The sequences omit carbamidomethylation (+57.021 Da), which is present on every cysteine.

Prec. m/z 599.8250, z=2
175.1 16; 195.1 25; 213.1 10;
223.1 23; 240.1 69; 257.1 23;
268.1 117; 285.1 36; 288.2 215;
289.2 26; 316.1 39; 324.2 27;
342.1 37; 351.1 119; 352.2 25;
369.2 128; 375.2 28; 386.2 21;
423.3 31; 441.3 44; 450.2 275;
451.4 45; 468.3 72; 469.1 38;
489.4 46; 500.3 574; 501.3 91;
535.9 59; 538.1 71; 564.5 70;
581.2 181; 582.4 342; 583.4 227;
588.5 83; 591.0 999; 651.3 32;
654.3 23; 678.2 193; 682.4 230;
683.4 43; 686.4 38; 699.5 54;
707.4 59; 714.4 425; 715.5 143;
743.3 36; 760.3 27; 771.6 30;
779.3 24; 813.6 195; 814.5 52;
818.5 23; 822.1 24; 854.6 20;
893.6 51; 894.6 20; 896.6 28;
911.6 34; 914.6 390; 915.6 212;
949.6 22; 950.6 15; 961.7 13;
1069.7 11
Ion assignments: none
Candidates, best first: no confident match
Observed mass: 1197.635 Da

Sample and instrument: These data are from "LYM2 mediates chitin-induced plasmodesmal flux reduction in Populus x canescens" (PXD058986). Sample organism: Populus tremula x Populus alba. Leaf extract chitin magnetic-bead pull-down, SDS-PAGE, excised gel region in-gel trypsin digest, C18 stage tip; nanoLC on Acclaim PepMap RSLC, Orbitrap Velos Pro, data-dependent top15 CID in ion trap (MaxQuant peak lists). Conditions of this sample: strain: INRA 717-1B4; material: leaf; extract: chitin bead affinity pull-down, SDS-PAGE gel slice in-gel tryptic digest. Cleavage enzyme: trypsin. MS used: LTQ Orbitrap Velos. Expect fragment mass errors of up to 0.5 m/z.